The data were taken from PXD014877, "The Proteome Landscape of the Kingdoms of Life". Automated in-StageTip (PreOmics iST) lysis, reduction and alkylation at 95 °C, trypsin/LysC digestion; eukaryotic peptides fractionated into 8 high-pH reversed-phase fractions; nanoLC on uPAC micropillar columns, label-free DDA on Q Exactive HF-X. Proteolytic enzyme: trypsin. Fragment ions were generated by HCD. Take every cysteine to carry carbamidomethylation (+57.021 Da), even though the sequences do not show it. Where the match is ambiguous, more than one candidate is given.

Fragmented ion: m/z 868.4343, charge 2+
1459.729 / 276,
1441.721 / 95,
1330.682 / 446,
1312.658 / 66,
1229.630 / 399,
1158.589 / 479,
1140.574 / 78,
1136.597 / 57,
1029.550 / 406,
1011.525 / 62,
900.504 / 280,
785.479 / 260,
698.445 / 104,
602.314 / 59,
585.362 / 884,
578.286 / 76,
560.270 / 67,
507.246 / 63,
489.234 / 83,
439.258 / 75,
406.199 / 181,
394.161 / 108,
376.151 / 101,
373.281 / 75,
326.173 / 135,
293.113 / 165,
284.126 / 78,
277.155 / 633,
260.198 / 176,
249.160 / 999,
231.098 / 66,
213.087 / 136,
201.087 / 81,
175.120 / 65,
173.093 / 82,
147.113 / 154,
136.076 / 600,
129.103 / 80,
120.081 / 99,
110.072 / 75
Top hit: LYETAEEDSLPDILK (confidence 99%)
Elemental formula: C77H122N16O29 | Precursor error: -1.3 ppm | Share of listed intensity explained: 94% | Cleavages seen: 12 of 14 | Observed mass: 1734.854 Da | Residues whose order the peaks leave open: L1-Y2, P11-D12
Fragment assignments: 129.10 y1-H2O, 136.08 immonium Y, 147.11 y1, 173.09 int(TA), 201.09 int(AE), 213.09 int(PD), 231.10 int(ET), 249.16 a2, 260.20 y2, 277.16 b2, 293.11 int(YE), 326.17 int(LPD), 373.28 y3, 376.15 int(YET-H2O), 394.16 int(YET), 406.20 b3, 439.26 int(LPDI), 489.23 b4-H2O, 507.25 b4, 560.27 b5-H2O, 578.29 b5, 585.36 y5, 698.45 y6, 785.48 y7, 900.50 y8, 1029.55 y9, 1140.57 y10-H2O, 1158.59 y10, 1229.63 y11, 1312.66 y12-H2O, 1330.68 y12, 1441.72 y13-H2O, 1459.73 y13